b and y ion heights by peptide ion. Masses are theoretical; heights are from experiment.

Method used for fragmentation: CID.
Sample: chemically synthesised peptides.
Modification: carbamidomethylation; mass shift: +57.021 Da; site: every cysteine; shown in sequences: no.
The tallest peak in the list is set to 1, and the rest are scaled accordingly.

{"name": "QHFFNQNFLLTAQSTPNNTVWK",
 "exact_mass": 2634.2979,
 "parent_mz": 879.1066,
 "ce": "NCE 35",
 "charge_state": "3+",
 "mz": [333.192, 429.727, 432.261, 480.251, 523.767, 532.241, 533.308, 560.262, 587.796, 588.783, 623.315, 645.325, 647.351, 673.839, 674.305, 695.849, 730.381, 731.367, 761.394, 786.923, 795.397, 802.363, 838.913, 858.447, 860.457, 889.436, 916.406, 917.478, 959.495, 981.508, 994.984, 1046.526, 1052.006, 1063.474, 1102.530, 1152.064, 1174.585, 1176.558, 1185.598, 1245.104, 1245.622, 1254.127, 1289.643, 1346.670, 1390.690, 1459.754, 1461.727],
 "intensity": [0.120, 0.020, 0.040, 0.010, 0.020, 0.020, 0.040, 0.020, 0.030, 0.040, 0.040, 0.080, 0.030, 0.080, 0.050, 0.120, 0.070, 0.140, 0.030, 0.230, 0.390, 0.040, 0.370, 1.000, 0.130, 0.020, 0.020, 0.020, 0.360, 0.010, 0.050, 0.360, 0.070, 0.030, 0.120, 0.350, 0.210, 0.100, 0.020, 0.050, 0.230, 0.010, 0.100, 0.050, 0.030, 0.020, 0.030],
 "annotation": ["y2", "y7^2", "y3", "y8^2", "y9^2", "b8^2", "y4", "b4", "y10^2", "b9^2", "y11^2", "b10^2", "y5", "y12^2", "b5", "b11^2", "y13^2", "b12^2", "y6", "y14^2", "b13^2", "b6", "b14^2", "y7", "y15^2", "b15^2", "b7", "y16^2", "y8", "y17^2", "b17^2", "y9", "b18^2", "b8", "b19^2", "b20^2", "y10", "b9", "y20^2", "b21^2", "y11", "y21^2", "b10", "y12", "b11", "y13", "b12"]}

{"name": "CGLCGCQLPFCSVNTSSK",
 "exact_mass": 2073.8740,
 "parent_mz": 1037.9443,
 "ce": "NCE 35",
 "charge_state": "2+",
 "mz": [321.177, 331.143, 422.225, 491.174, 536.267, 548.196, 635.336, 708.226, 722.368, 836.285, 872.876, 882.399, 929.418, 949.369, 957.929, 1029.467, 1126.520, 1193.490, 1239.604, 1353.521, 1367.662, 1527.693, 1539.621, 1584.714, 1653.664, 1744.745, 1754.712],
 "intensity": [0.010, 0.020, 0.020, 0.010, 0.060, 0.020, 0.030, 0.020, 0.070, 0.050, 0.060, 0.090, 0.020, 0.310, 0.010, 0.070, 1.000, 0.040, 0.130, 0.050, 0.050, 0.020, 0.040, 0.070, 0.030, 0.020, 0.010],
 "annotation": ["y3", "b3", "y4", "b4", "y5", "b5", "y6", "b6", "y7", "b7", "y15^2", "y8", "y16^2", "b8", "y17^2", "y9", "y10", "b10", "y11", "b11", "y12", "y13", "b13", "y14", "b14", "y15", "b15"]}

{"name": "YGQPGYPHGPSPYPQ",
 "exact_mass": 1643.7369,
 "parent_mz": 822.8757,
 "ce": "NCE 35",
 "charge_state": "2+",
 "mz": [244.129, 349.151, 407.193, 503.225, 504.245, 527.741, 571.257, 571.767, 600.278, 619.783, 648.804, 666.288, 688.330, 701.315, 712.833, 741.344, 745.352, 749.841, 763.341, 882.410, 900.400, 957.421, 979.463, 1054.474, 1141.506, 1142.526, 1199.548, 1238.559, 1296.601, 1401.622, 1498.675],
 "intensity": [0.200, 0.030, 0.060, 0.040, 0.030, 0.020, 0.010, 0.020, 0.010, 0.050, 0.290, 0.090, 0.020, 0.240, 0.030, 0.150, 0.040, 0.320, 0.030, 0.010, 0.130, 0.020, 0.180, 0.010, 0.100, 0.080, 0.020, 0.060, 0.190, 1.000, 0.030],
 "annotation": ["y2", "b3", "y3", "b5", "y4", "b10^2", "b11^2", "y10^2", "y11^2", "b12^2", "y12^2", "b6", "y6", "b13^2", "y13^2", "y14^2", "y7", "b14^2", "b7", "y8", "b8", "b9", "y9", "b10", "b11", "y10", "y11", "b12", "y12", "b13", "b14"]}

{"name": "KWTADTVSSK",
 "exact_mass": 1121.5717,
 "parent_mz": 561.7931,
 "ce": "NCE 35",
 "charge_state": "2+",
 "mz": [234.145, 315.182, 321.177, 354.182, 416.229, 420.245, 487.266, 488.740, 497.746, 521.293, 602.293, 636.320, 707.357, 802.409, 808.405, 889.441, 976.473, 994.484],
 "intensity": [0.030, 0.090, 0.080, 0.010, 0.020, 0.030, 0.040, 0.060, 0.030, 0.270, 0.140, 0.180, 0.180, 0.050, 0.790, 0.040, 0.130, 1.000],
 "annotation": ["y2", "b2", "y3", "y7^2", "b3", "y4", "b4", "b9^2", "y9^2", "y5", "b5", "y6", "y7", "b7", "y8", "b8", "b9", "y9"]}

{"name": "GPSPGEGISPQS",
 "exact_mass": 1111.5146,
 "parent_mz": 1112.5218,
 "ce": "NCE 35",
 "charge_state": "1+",
 "mz": [331.161, 418.193, 525.230, 588.299, 695.336, 717.341, 774.363, 782.368, 871.416, 879.421, 958.448, 1007.479, 1055.500],
 "intensity": [0.020, 0.020, 0.050, 0.020, 0.190, 0.020, 0.020, 0.370, 1.000, 0.030, 0.110, 0.250, 0.060],
 "annotation": ["y3", "y4", "b6", "y6", "b8", "y7", "y8", "b9", "y9", "b10", "y10", "b11", "y11"]}

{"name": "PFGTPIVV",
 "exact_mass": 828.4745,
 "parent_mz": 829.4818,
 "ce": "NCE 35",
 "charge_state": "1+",
 "mz": [245.128, 302.150, 403.198, 427.292, 500.250, 528.339, 585.361, 613.334, 712.403, 732.429],
 "intensity": [0.014, 0.027, 0.297, 0.648, 0.041, 0.081, 0.122, 0.392, 1.000, 0.027],
 "annotation": ["b2", "b3", "b4", "y4", "b5", "y5", "y6", "b6", "b7", "y7"]}

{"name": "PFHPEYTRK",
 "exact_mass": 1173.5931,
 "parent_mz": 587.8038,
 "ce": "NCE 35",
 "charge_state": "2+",
 "mz": [245.128, 382.187, 397.214, 465.743, 514.751, 539.277, 567.325, 608.283, 696.367, 771.346, 793.420, 930.479, 1028.495],
 "intensity": [0.020, 0.380, 0.080, 0.430, 0.080, 0.080, 0.050, 0.020, 0.040, 0.010, 1.000, 0.070, 0.010],
 "annotation": ["b2", "b3", "y6^2", "y7^2", "b8^2", "y8^2", "y4", "b5", "y5", "b6", "y6", "y7", "b8"]}

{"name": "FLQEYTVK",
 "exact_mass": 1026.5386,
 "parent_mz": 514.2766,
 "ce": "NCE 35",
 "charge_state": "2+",
 "mz": [246.181, 261.160, 347.229, 384.200, 389.218, 440.742, 510.292, 639.335, 681.324, 767.393, 782.372, 880.477, 881.440],
 "intensity": [0.050, 0.330, 0.050, 0.160, 0.080, 0.080, 0.010, 0.230, 0.020, 1.000, 0.020, 0.040, 0.040],
 "annotation": ["y2", "b2", "y3", "y6^2", "b3", "y7^2", "y4", "y5", "b5", "y6", "b6", "y7", "b7"]}

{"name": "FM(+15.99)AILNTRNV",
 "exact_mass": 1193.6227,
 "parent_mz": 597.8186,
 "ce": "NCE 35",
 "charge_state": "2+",
 "mz": [232.129, 295.111, 302.164, 366.148, 388.230, 415.248, 450.767, 479.232, 482.258, 489.278, 524.284, 539.279, 603.321, 706.359, 716.405, 807.407, 829.489, 900.526, 963.508, 1077.551],
 "intensity": [0.040, 0.240, 0.030, 0.340, 0.110, 0.010, 0.240, 0.430, 0.100, 0.230, 0.150, 0.890, 0.210, 0.060, 0.880, 0.030, 0.290, 1.000, 0.140, 0.020],
 "annotation": ["y2", "b2", "y5^2", "b3", "y3", "y7^2", "y8^2", "b4", "b8^2", "y4", "y9^2", "b9^2", "y5", "b6", "y6", "b7", "y7", "y8", "b8", "b9"]}

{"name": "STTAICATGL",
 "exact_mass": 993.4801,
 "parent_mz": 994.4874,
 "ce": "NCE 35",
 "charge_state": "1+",
 "mz": [290.171, 361.208, 474.256, 521.239, 634.286, 705.324, 806.371, 863.393],
 "intensity": [0.014, 0.029, 0.100, 0.843, 0.457, 0.457, 1.000, 0.686],
 "annotation": ["y3", "y4", "b5", "y5", "b6", "b7", "b8", "b9"]}

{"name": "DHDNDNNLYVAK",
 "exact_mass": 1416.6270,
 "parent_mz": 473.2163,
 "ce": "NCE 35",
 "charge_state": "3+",
 "mz": [147.113, 218.150, 240.644, 253.093, 297.186, 299.099, 317.218, 354.208, 356.120, 368.120, 411.229, 413.142, 468.743, 480.282, 482.163, 525.764, 551.215, 583.278, 593.366, 597.190, 600.749, 636.268, 651.807, 707.409, 711.233, 825.276],
 "intensity": [0.106, 0.091, 0.061, 0.030, 0.061, 0.076, 0.212, 0.061, 0.167, 0.045, 0.076, 0.485, 0.030, 1.000, 0.061, 0.030, 0.076, 0.091, 0.333, 0.076, 0.076, 0.136, 0.030, 0.151, 0.061, 0.182],
 "annotation": ["y1", "y2", "y4^2", "b2", "y5^2", "b5^2", "y3", "y6^2", "b6^2", "b3", "y7^2", "b7^2", "y8^2", "y4", "b4", "y9^2", "b9^2", "y10^2", "y5", "b5", "b10^2", "b11^2", "y11^2", "y6", "b6", "b7"]}

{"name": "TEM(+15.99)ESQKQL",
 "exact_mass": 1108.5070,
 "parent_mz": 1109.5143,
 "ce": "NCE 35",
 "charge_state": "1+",
 "mz": [378.133, 388.255, 507.176, 516.314, 594.208, 603.346, 722.266, 732.389, 850.361, 879.424, 978.420],
 "intensity": [0.050, 0.120, 0.070, 0.050, 0.100, 0.200, 0.290, 0.060, 0.280, 0.350, 1.000],
 "annotation": ["b3", "y3", "b4", "y4", "b5", "y5", "b6", "y6", "b7", "y7", "b8"]}

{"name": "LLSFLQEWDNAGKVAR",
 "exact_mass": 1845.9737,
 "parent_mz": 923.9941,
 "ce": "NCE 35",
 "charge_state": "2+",
 "mz": [314.207, 345.224, 415.728, 461.276, 473.319, 530.341, 573.289, 574.360, 601.378, 637.318, 693.860, 702.419, 715.421, 751.886, 767.394, 810.910, 830.448, 831.461, 836.938, 867.452, 1016.527, 1017.540, 1132.567, 1145.570, 1246.610, 1273.628, 1317.647, 1374.669, 1386.712, 1502.764, 1533.781, 1601.832, 1620.813, 1672.869],
 "intensity": [0.020, 0.120, 0.040, 0.070, 0.050, 0.170, 0.020, 0.070, 0.160, 0.070, 0.230, 0.080, 0.920, 0.010, 0.330, 1.000, 0.530, 0.300, 0.020, 0.150, 0.850, 0.440, 0.220, 0.740, 0.020, 0.550, 0.100, 0.030, 0.210, 0.030, 0.030, 0.100, 0.060, 0.070],
 "annotation": ["b3", "y3", "y8^2", "b4", "y4", "y5", "y10^2", "b5", "y6", "y11^2", "y12^2", "b6", "y7", "b13^2", "y13^2", "y14^2", "y8", "b7", "b15^2", "y15^2", "y9", "b8", "b9", "y10", "b10", "y11", "b11", "b12", "y12", "b13", "y13", "b14", "y14", "b15"]}

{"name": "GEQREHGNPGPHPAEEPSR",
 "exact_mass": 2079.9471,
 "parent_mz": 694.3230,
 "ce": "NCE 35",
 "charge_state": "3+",
 "mz": [236.119, 344.667, 359.204, 369.170, 393.193, 454.702, 471.231, 488.246, 510.249, 531.739, 538.760, 580.266, 587.286, 600.274, 644.307, 648.795, 672.818, 688.326, 732.840, 737.333, 741.348, 785.379, 794.354, 797.361, 805.869, 861.883, 908.397, 910.409, 922.438, 947.949, 1019.490, 1062.471, 1076.512, 1173.565, 1287.608, 1296.583],
 "intensity": [0.024, 0.012, 0.232, 0.061, 0.073, 0.085, 0.024, 0.134, 0.085, 0.207, 0.219, 0.085, 1.000, 0.183, 0.159, 0.915, 0.646, 0.342, 0.061, 0.146, 0.134, 0.939, 0.098, 0.305, 0.049, 0.195, 0.476, 0.085, 0.146, 0.049, 0.085, 0.134, 0.061, 0.049, 0.024, 0.024],
 "annotation": ["b4^2", "y6^2", "y3", "b6^2", "y7^2", "b8^2", "b4", "y4", "y9^2", "b10^2", "y10^2", "b11^2", "y11^2", "b5", "y12^2", "b12^2", "y13^2", "y6", "b14^2", "b6", "y14^2", "y7", "b7", "b15^2", "y15^2", "b16^2", "b8", "b17^2", "y8", "y17^2", "y9", "b10", "y10", "y11", "y12", "b12"]}